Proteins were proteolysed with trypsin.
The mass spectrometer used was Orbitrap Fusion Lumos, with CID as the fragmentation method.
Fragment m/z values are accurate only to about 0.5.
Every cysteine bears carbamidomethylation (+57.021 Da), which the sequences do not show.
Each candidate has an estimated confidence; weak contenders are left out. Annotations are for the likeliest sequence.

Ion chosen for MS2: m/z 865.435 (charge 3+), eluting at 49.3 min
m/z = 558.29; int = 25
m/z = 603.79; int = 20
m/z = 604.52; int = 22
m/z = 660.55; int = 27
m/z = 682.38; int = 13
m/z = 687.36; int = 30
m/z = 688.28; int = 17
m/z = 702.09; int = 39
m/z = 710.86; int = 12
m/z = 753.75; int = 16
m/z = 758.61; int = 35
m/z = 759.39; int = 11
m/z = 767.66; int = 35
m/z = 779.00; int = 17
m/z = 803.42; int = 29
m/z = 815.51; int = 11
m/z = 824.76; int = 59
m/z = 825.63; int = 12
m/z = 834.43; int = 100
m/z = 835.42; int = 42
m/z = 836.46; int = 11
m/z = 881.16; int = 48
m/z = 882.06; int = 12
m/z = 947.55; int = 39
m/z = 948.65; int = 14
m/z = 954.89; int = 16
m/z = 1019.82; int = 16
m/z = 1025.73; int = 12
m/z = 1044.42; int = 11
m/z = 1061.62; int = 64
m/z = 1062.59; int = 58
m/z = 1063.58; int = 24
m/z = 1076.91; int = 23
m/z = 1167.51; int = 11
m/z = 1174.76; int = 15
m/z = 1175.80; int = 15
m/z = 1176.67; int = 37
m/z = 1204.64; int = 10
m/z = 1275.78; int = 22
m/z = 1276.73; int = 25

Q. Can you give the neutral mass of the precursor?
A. 2593.283 Da, calculated as (m/z − 1.00728) × 3.

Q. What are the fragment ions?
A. 558.29 y(5); 687.36 y(6); 834.43 y(7); 947.55 y(8); 1061.62 y(9); 1174.76 y(10); 1275.78 y(11); 1025.73 y(18)^2; 682.38 b(7); 603.79 b(12)^2; 660.55 b(13)^2; 710.86 b(14)^2; 767.66 b(15)^2; 824.76 b(16)^2; 881.16 b(17)^2; 954.89 b(18)^2; 1076.91 b(20)^2; 702.09 b(14)-H2O^2; 758.61 b(15)-H2O^2; 815.51 b(16)-H2O^2; 688.28 y(6)+i; 835.42 y(7)+i; 948.65 y(8)+i

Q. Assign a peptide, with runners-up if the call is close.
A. ASTATLHTNHGDITLNLFEDQAPK, probability 99%

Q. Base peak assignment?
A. The ion observed at m/z 834.43 is y(7). It represents the last 7 residues (FEDQAPK), charge 1+.

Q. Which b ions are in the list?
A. b7, b12, b13, b14, b15, b16, b17, b18 and b20.